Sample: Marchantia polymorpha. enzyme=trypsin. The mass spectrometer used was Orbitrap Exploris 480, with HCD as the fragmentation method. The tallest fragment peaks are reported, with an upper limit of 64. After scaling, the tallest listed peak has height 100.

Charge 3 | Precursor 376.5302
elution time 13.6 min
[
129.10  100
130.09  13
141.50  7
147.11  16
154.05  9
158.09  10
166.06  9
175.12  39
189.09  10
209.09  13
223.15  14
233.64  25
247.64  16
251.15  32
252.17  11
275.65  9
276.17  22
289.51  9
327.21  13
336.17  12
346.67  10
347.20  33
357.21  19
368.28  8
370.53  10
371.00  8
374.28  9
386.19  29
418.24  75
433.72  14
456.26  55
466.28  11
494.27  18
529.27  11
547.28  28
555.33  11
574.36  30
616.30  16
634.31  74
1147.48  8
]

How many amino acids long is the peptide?
10 residues long.

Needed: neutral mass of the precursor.
1126.569 Da [(m/z − 1.00728) × 3].

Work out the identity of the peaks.
y1-17 = 158.09; y1 = 175.12; int. LH-28 = 223.15; b4^2+ = 247.64; int. LH = 251.15; y2 = 276.17; b6-18^2+ = 346.67; y3 = 347.20; b3 = 357.21; precursor-18^3+ = 370.53; y7^2+ = 386.19; y4 = 418.24; y8-18^2+ = 433.72; a4 = 466.28; b4 = 494.27; y5-18 = 529.27; y5 = 547.28; y6-18 = 616.30; y6 = 634.31

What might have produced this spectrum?
1) DKLHSEAATR (99%)

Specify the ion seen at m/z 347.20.
m/z 347.20 corresponds to y3, i.e. the last 3 residues (ATR), charge 1+.

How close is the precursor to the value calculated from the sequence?
The calculated m/z equals 376.5316; accordingly, the error equals -3.8 ppm.